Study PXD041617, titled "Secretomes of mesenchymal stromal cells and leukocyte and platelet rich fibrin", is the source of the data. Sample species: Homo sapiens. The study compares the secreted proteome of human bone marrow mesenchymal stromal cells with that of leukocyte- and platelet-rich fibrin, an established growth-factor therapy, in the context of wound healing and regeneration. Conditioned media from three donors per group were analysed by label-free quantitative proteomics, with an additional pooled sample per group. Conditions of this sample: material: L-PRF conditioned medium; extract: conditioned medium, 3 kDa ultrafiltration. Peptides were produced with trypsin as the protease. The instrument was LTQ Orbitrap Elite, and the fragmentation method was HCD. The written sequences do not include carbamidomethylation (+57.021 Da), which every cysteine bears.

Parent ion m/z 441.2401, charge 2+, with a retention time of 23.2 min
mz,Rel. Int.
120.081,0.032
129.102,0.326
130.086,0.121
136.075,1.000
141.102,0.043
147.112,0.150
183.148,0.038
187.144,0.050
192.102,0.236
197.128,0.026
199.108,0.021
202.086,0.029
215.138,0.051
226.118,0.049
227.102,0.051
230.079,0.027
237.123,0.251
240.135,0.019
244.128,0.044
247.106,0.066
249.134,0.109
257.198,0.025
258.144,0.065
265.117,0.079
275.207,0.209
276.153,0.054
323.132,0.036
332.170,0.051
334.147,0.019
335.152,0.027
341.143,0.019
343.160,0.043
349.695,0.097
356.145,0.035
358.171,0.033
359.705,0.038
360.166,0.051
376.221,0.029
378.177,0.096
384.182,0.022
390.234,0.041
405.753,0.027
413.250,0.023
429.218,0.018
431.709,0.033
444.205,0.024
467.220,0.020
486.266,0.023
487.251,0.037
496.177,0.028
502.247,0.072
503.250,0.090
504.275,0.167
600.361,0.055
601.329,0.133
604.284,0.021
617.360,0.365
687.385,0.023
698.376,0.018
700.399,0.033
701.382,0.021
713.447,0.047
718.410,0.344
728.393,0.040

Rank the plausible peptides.
YTLNDKK (confident)

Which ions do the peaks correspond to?
ion	m/z
y1-H2O	129.10
y1-NH3	130.09
Imm-Y	136.08
y1	147.11
int. TL-CO	187.14
int. TL-H2O	197.13
int. TL	215.14
a2	237.12
y4-NH3^2	244.13
b2-H2O	247.11
y2-H2O	257.20
b2	265.12
y2	275.21
int. LND	343.16
int. NDK	358.17
y6^2	359.71
y3	390.23
int. TLND	444.21
y4-H2O	486.27
y4-NH3	487.25
y4	504.28
y5	617.36
y6-H2O	700.40
y6-NH3	701.38
y6	718.41

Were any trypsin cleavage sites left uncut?
Total missed: 1 (after K6).

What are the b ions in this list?
b2.